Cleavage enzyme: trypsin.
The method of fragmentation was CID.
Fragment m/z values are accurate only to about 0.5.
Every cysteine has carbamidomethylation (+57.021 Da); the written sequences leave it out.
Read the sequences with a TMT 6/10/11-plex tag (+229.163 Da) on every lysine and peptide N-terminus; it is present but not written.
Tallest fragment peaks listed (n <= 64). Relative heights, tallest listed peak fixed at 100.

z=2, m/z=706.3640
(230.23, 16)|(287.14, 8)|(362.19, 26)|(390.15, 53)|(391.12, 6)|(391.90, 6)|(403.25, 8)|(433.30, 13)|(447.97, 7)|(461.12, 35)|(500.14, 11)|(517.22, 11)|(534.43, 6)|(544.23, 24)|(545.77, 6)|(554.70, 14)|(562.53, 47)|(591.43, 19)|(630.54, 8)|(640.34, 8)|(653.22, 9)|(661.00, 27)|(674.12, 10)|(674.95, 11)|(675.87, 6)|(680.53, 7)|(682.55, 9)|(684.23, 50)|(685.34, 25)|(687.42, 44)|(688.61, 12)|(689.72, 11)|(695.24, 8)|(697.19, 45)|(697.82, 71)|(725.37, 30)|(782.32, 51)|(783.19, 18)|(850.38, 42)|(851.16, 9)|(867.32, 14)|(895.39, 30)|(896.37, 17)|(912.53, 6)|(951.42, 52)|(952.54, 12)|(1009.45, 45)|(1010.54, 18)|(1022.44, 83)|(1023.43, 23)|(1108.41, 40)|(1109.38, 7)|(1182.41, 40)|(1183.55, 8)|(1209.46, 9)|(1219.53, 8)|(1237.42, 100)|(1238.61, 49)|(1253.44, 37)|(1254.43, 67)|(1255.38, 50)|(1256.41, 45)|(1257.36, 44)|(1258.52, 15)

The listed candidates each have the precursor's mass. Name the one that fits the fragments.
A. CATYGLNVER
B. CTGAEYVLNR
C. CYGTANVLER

Option A: CATYGLNVER. A count of matched b and y ions gives 16 for A, 5 for B and 7 for C.

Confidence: 99%
What each peak is:
ion	m/z
y3	403.25
y4	517.22
y6	687.42
y7	850.38
y8	951.42
y9	1022.44
b1	390.15
b2	461.12
b4	725.37
b5	782.32
b6	895.39
b7	1009.45
b8	1108.41
b9	1237.42
y2-NH3	287.14
y4-NH3	500.14
b3-H2O	544.23
b9-H2O	1219.53
a1	362.19
a2	433.30
a3	534.43
prec-H2O++	697.19
b1 isotope	391.12
y6 isotope	688.61
b5 isotope	783.19
b6 isotope	896.37
y8 isotope	952.54
b7 isotope	1010.54
y9 isotope	1023.43
b8 isotope	1109.38
b9 isotope	1238.61